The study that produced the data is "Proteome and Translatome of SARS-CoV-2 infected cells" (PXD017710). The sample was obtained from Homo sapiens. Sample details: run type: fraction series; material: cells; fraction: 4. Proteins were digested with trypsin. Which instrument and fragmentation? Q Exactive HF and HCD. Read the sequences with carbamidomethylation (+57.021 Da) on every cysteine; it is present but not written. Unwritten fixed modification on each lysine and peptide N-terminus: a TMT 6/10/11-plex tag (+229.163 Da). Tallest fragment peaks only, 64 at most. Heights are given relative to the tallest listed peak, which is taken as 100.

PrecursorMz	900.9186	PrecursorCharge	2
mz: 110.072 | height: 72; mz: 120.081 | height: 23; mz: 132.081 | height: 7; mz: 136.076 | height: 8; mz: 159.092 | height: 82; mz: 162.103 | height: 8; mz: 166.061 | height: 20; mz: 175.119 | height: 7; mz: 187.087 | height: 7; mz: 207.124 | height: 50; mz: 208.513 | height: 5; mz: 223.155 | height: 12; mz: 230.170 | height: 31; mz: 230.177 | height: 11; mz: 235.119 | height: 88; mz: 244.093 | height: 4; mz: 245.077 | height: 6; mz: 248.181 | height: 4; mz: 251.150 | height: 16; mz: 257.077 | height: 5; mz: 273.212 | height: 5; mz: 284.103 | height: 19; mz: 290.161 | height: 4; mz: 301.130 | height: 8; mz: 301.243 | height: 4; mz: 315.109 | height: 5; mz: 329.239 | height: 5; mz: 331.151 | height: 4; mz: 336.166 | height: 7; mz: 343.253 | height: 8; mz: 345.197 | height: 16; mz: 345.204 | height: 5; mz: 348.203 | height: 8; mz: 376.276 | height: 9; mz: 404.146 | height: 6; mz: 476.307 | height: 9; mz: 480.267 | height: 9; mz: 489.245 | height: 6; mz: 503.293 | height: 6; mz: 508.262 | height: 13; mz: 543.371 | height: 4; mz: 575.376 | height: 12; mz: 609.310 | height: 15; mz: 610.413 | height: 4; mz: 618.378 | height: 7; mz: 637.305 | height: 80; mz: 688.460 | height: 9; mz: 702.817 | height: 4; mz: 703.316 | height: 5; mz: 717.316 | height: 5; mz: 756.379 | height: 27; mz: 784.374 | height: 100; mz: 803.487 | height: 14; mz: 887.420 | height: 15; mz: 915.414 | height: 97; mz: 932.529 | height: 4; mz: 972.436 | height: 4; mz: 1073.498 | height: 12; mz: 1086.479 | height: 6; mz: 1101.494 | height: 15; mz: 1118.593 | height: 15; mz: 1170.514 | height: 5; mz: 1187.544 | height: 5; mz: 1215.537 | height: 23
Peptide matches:
#1 DYEFMWNPHLGY | 0.99
PTMs: only the fixed ones
Molecular formula: C83[13C]4H114N17[15N]O22S
Error: +2.6 ppm
Species: Homo sapiens
Measured neutral mass: 1799.823 Da
Termini: one end was not made by the enzyme
Fragment assignments:
110.072 immonium H
120.081 immonium F
136.076 immonium Y
159.092 immonium W
207.124 internal-PH-CO
223.155 internal-HL-CO
230.170 intact tag
235.119 internal-PH
251.150 internal-HL
301.130 internal-WN
345.197 b1
348.203 internal-PHL
480.267 a2
489.245 y4
508.262 b2
609.310 a3
637.305 b3
756.379 a4
784.374 b4
887.420 a5
915.414 b5
1073.498 a6
1101.494 b6
1187.544 a7
1215.537 b7